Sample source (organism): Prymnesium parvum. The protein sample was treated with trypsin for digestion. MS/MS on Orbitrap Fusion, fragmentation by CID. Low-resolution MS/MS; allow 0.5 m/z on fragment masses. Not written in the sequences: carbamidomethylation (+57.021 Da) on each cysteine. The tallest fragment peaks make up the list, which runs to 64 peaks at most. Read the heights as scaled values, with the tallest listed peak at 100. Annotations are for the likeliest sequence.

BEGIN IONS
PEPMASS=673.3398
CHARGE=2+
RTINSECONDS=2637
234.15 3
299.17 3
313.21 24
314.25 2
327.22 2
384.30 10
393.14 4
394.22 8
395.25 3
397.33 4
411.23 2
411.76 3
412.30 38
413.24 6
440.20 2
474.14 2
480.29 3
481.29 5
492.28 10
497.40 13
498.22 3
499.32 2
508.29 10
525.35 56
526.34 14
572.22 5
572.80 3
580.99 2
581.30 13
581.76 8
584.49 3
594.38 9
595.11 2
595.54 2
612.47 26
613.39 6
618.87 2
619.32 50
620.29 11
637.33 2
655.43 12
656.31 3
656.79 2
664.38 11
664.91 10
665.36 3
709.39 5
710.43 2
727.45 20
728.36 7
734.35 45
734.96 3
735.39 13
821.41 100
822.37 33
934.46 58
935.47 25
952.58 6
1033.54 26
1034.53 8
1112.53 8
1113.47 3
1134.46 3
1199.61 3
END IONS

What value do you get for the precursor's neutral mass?
It is 1344.665 Da, since (m/z − 1.00728) × 2 gives that value.

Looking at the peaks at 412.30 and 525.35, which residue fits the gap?
The peaks are 113.05 apart, matching leucine or isoleucine (L/I) with residue mass 113.08.

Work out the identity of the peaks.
{"y7": 821.41, "y8": 934.46, "b5": 525.35, "y5": 619.32, "y6": 734.35, "b4": 412.30, "y7 13C": 822.37, "y9": 1033.54, "b6": 612.47, "b3": 313.21, "b7": 727.45, "b5 13C": 526.34, "y10++": 581.30, "a5": 497.40, "p-H2O++": 664.38, "y5 13C": 620.29, "b5-NH3 or y9-H2O++": 508.29, "a4": 384.30, "b6-H2O": 594.38, "y9 13C": 1034.53, "b10": 1112.53, "b7 13C": 728.36, "b4 13C": 413.24, "b6 13C": 613.39, "b9": 952.58, "b7-H2O": 709.39, "y2": 234.15, "b11": 1199.61, "b10 13C": 1113.47, "a6": 584.49, "y7++": 411.23}

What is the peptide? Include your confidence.
LAQVISDPQCSK, probability 0.99

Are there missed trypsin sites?
Missed cleavages: none.